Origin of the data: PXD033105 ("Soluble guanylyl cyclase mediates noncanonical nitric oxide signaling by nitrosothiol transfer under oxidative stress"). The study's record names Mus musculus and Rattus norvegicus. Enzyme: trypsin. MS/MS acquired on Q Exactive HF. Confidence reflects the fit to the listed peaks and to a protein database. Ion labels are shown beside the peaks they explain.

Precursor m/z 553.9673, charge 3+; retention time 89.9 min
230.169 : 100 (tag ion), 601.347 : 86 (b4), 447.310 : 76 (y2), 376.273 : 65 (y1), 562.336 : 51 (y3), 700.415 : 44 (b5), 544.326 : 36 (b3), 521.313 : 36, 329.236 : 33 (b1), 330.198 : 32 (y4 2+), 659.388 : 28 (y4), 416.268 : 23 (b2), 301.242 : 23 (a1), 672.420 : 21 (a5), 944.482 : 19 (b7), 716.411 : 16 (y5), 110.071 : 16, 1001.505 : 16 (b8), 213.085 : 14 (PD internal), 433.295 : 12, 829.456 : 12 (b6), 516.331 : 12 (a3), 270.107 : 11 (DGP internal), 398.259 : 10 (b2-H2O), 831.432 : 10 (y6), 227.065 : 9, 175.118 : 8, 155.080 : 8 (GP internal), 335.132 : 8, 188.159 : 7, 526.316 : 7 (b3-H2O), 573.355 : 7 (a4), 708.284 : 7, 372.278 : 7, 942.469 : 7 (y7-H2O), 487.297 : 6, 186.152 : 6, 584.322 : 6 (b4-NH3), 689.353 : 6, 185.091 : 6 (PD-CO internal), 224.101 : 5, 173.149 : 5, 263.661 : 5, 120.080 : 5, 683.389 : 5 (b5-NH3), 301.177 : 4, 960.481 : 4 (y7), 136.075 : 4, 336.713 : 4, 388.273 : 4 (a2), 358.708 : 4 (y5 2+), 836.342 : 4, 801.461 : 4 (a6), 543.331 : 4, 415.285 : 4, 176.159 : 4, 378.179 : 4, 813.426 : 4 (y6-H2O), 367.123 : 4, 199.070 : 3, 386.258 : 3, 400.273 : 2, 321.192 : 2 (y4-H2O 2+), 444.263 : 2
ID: (+229.16)-VSQGVEDGPDAK(+229.16) (prob. 0.99)
Mods: a TMT 6/10/11-plex tag on the N-terminus and a TMT 6/10/11-plex tag on K12
Chemical formula: C65[13C]8H120N16[15N]2O25
Theoretical neutral mass: 1658.8881 Da
Mass error: -4.8 ppm
Bonds covered: 11 of 11
Neutral mass: 1658.880 Da